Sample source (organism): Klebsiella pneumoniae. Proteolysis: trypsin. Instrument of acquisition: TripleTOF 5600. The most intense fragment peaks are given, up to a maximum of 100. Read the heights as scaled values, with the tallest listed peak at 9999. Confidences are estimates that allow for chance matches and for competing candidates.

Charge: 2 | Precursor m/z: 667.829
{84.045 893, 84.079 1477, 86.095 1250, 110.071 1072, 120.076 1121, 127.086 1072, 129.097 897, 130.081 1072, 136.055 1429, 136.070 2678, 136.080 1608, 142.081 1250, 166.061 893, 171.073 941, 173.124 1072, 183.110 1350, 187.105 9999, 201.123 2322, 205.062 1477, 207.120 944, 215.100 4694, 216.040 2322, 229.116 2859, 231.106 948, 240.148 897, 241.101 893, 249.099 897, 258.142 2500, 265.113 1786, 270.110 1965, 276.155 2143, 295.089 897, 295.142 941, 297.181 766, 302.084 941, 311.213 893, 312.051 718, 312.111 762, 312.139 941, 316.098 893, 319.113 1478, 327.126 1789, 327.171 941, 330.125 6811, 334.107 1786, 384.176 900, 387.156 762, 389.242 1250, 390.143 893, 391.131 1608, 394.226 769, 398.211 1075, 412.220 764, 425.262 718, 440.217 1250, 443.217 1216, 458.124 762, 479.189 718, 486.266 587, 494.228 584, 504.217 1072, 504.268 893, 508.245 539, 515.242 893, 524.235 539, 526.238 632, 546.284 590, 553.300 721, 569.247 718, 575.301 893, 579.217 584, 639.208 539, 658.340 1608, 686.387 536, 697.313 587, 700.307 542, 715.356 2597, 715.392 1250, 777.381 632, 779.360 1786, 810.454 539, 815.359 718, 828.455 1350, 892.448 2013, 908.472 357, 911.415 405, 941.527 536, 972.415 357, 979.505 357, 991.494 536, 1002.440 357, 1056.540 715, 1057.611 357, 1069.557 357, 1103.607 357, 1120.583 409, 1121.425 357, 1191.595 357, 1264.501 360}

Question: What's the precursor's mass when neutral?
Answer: That works out to 1333.643 Da: (m/z − 1.00728) × 2.

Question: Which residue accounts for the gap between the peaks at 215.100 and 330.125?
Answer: The gap equals 115.025 and corresponds to aspartate (D), which has a residue mass of 115.027.

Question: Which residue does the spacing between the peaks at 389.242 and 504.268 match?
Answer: The spacing comes out at 115.026. That corresponds to aspartate (D), residue mass 115.027.

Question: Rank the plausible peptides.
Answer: DVDLLGM(ox)ADIEK (confident)

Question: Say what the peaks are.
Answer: {"a2": 187.105, "b3": 330.125, "b2": 215.100, "y2-H2O": 258.142, "y2": 276.155, "y8": 892.448, "int. M(ox)AD": 334.107, "y7": 779.360, "int. GM(ox)AD": 391.131, "y6-CH4SO": 658.340, "immonium K-NH3": 84.079, "immonium L/I": 86.095, "y3": 389.242, "b4": 443.217, "immonium E-H2O": 84.045, "y4": 504.268, "y5": 575.301, "y9-CH4SO": 941.527}

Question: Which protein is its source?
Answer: Dihydrolipoyllysine-residue succinyltransferase component of 2-oxoglutarate dehydrogenase complex (odhB, A0AAW9UUF2), residues 299 to 310 (not unique: other genes encoding it, 3).

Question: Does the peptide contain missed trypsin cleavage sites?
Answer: The peptide contains none.